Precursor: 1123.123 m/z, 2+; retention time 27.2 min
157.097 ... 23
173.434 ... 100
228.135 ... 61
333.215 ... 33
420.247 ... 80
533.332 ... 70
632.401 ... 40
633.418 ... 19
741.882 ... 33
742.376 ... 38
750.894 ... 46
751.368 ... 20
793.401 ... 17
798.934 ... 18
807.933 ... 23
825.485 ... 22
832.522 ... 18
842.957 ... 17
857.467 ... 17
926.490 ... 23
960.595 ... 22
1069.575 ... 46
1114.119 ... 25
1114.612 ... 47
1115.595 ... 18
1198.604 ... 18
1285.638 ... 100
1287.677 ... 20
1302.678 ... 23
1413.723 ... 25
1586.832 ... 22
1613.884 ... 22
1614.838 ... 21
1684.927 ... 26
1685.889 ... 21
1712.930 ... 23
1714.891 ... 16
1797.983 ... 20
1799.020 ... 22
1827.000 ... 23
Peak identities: b2 at 157.097, b3 at 228.135, y3 at 333.215, y4 at 420.247, y5 at 533.332, y6 at 632.401, b14-H2O^2 at 741.882, b14-NH3^2 at 742.376, b14^2 at 750.894, b8 at 825.485, y8 at 832.522, y9 at 960.595, b10 at 1069.575, p-H2O^2 at 1114.119, p-NH3^2 at 1114.612, b12 at 1285.638, b13 at 1413.723, a16 at 1684.927, b16 at 1712.930
Ranked matches:
1. GVAINTLREDTDKSIVLSSVK | 0.50
2. GVAINTLREDTDKSIVISSVK | 0.50
Measured neutral mass: 2244.231 Da

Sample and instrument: Species of origin: Fusobacterium nucleatum subsp. nucleatum ATCC 23726. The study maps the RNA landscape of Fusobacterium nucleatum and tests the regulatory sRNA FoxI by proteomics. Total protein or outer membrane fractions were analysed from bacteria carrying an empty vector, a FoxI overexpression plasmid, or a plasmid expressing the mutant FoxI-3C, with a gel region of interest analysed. Proteins alkylated, acetone precipitated and trypsin digested; peptides desalted and analysed by nano LC-MS/MS on an Orbitrap Fusion with PicoView ion source. Recorded for this sample: strain: ATCC 23726. The digesting enzyme was trypsin. The spectra come from Orbitrap Fusion, and fragmentation was by HCD.